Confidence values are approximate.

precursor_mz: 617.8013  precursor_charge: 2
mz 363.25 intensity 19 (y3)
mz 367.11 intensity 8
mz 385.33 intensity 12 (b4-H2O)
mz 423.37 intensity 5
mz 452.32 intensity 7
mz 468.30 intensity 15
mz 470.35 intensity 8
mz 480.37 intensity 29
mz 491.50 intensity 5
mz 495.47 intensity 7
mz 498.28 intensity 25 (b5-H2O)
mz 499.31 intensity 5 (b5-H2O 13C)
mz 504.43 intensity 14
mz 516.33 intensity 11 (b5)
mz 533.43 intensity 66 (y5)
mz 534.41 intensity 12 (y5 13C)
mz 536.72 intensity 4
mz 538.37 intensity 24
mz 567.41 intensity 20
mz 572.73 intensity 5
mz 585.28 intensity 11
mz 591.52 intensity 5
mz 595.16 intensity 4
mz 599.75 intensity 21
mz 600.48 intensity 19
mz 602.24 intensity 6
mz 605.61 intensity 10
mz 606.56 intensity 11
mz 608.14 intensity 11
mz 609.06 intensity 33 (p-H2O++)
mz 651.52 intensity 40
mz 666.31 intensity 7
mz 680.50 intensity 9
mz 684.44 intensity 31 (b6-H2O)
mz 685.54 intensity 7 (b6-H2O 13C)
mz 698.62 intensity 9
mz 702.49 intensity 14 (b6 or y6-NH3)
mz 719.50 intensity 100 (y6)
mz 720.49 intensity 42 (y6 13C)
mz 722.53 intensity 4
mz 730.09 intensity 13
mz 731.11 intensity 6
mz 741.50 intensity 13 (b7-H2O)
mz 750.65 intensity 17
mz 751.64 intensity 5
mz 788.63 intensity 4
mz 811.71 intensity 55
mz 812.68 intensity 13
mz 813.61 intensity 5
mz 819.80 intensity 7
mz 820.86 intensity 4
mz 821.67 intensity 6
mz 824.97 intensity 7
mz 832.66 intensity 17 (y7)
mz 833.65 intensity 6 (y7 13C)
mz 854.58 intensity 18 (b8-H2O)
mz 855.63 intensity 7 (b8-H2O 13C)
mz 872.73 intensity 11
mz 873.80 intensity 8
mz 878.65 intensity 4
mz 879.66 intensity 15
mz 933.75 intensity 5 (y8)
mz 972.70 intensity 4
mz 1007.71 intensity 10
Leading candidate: EGDTLWGLSEK
Confidence: 0.99
Formula: C54H83N13O20
Calculated monoisotopic mass: 1233.5877 Da
Bond coverage: 5 of 10
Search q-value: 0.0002
From protein: LysM domain-containing protein (SELMODRAFT_448537, D8T818)
Protein's organism: Selaginella moellendorffii
Order not shown by the fragments: E1-D3, G7-L8, S9-K11

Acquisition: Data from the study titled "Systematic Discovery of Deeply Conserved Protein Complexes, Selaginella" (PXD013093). Sample source (organism): Selaginella moellendorffii. Sample details: run type: fraction series; material: green tissue; extract: native protein extract, size exclusion chromatography; fraction: SEC fraction 05. Enzymatic digestion was performed using trypsin. The measurements were made on Orbitrap Fusion Lumos. Fragment masses are of low resolution, good to about 0.5 m/z.